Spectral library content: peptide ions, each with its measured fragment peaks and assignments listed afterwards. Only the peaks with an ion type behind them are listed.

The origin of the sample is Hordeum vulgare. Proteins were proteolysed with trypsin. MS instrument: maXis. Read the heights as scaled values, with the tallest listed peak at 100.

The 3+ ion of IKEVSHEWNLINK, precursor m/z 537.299
```
mz[261.158] = 85 [y2]
mz[347.698] = 25 [b6^2]
mz[357.214] = 23 [y3-NH3]
mz[371.231] = 58 [b3]
mz[374.242] = 100 [y3]
mz[453.215] = 43 [internal EVSH]
mz[487.328] = 51 [y4]
mz[601.372] = 70 [y5]
mz[684.854] = 28 [y11^2]
mz[694.390] = 23 [b6]
mz[787.452] = 99 [y6]
mz[916.499] = 51 [y7]
```
How sure: 99%

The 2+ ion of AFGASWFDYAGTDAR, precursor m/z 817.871
```
mz[274.119] = 10 [internal SW]
mz[276.135] = 95 [b3]
mz[319.179] = 40 [a4]
mz[327.144] = 12 [internal ASW-H2O]
mz[345.157] = 48 [internal ASW]
mz[347.172] = 48 [b4]
mz[361.186] = 32 [y3]
mz[406.211] = 16 [a5]
mz[416.195] = 24 [b5-H2O]
mz[434.210] = 42 [b5]
mz[462.232] = 15 [y4]
mz[519.253] = 100 [y5]
mz[590.292] = 65 [y6]
mz[602.272] = 33 [b6-H2O]
mz[620.287] = 43 [b6]
mz[739.362] = 9 [a7]
mz[749.346] = 14 [b7-H2O]
mz[753.354] = 44 [y7]
mz[767.351] = 8 [b7]
mz[868.384] = 43 [y8]
mz[882.386] = 17 [b8]
mz[1015.453] = 59 [y9]
mz[1201.542] = 15 [y10]
mz[1288.577] = 18 [y11]
```
How sure: 99%

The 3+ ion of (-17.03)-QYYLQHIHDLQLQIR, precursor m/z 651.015
```
mz[366.178] = 11 [internal IHD]
mz[379.214] = 24 [internal LQH]
mz[405.213] = 9 [internal YLQ]
mz[410.173] = 19 [a3]
mz[416.264] = 41 [y3]
mz[438.169] = 100 [b3]
mz[465.237] = 9 [b7^2]
mz[511.795] = 16 [y8^2]
mz[523.256] = 27 [a4]
mz[529.349] = 73 [y4]
mz[551.252] = 28 [b4]
mz[568.337] = 15 [y9^2]
mz[591.279] = 25 [b9^2]
mz[636.865] = 28 [y10^2]
mz[657.407] = 78 [y5]
mz[691.888] = 13 [y11-H2O^2]
mz[757.436] = 15 [y12^2]
mz[770.490] = 41 [y6]
mz[816.373] = 15 [b6]
mz[885.523] = 32 [y7]
mz[929.459] = 12 [b7]
mz[1022.583] = 17 [y8]
```
How sure: 99%

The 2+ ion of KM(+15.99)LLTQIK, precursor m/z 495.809
```
mz[260.199] = 35 [y2]
mz[276.142] = 34 [b2]
mz[325.223] = 38 [b3-CH4SO]
mz[370.247] = 31 [y3-H2O]
mz[371.230] = 64 [y3-NH3]
mz[372.195] = 28 [b3-NH3]
mz[374.215] = 66 [internal M(+15.99)LL]
mz[388.260] = 35 [y3]
mz[389.225] = 37 [b3]
mz[489.303] = 94 [y4]
mz[502.307] = 53 [b4]
mz[539.357] = 26 [b5-CH4SO]
mz[585.340] = 45 [b5-H2O]
mz[602.389] = 86 [y5]
mz[603.362] = 33 [b5]
mz[667.418] = 46 [b6-CH4SO]
mz[714.391] = 25 [b6-NH3]
mz[715.479] = 100 [y6]
mz[731.417] = 42 [b6]
mz[798.514] = 89 [y7-CH4SO]
```
How sure: 95%